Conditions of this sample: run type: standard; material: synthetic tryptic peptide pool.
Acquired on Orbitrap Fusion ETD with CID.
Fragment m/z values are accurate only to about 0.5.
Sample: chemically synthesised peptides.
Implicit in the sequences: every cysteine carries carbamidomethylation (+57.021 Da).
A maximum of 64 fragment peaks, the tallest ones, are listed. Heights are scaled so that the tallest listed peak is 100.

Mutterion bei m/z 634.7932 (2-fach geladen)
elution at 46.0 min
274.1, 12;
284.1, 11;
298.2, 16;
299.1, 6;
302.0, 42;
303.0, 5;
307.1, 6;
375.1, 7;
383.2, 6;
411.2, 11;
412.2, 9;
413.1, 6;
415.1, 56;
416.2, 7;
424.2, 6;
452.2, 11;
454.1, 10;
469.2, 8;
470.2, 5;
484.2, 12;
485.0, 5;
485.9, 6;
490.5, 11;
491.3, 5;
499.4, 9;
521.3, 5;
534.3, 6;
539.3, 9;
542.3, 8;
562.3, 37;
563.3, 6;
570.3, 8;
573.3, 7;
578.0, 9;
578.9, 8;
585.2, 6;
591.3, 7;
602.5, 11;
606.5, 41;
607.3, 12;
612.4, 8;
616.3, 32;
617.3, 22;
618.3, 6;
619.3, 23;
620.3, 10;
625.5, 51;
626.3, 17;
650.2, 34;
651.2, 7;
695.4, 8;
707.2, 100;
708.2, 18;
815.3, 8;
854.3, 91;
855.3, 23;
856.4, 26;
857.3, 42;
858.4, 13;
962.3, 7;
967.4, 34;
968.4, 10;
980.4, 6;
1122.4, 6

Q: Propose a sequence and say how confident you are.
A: DWLFGPVM[+15.9949]CK
Probability correct: 99%
Other possibilities: none in contention

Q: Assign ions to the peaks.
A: 307.1 [y2+] | 454.1 [y3+] | 650.2 [y5+] | 707.2 [y6+] | 854.3 [y7+] | 967.4 [y8+] | 484.2 [y8++] | 302.0 [b2+] | 415.1 [b3+] | 562.3 [b4+] | 619.3 [b5+] | 815.3 [b7+] | 962.3 [b8+] | 1122.4 [b9+] | 284.1 [b2-H2O+] | 274.1 [a2+] | 534.3 [a4+] | 625.5 [prec-H2O++] | 416.2 [b3+ isotope] | 563.3 [b4+ isotope] | 620.3 [b5+ isotope] | 651.2 [y5+ isotope] | 708.2 [y6+ isotope] | 855.3 [y7+ isotope] | 968.4 [y8+ isotope]

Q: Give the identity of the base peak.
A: The ion y6+ gives the peak at m/z 707.2; it corresponds to the last 6 residues (GPVMCK), charge 1+.

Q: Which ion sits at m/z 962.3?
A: m/z 962.3 corresponds to b8+, i.e. the first 8 residues (DWLFGPVM), charge 1+.

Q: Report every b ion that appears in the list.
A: b2, b3, b4, b5, b7, b8 and b9.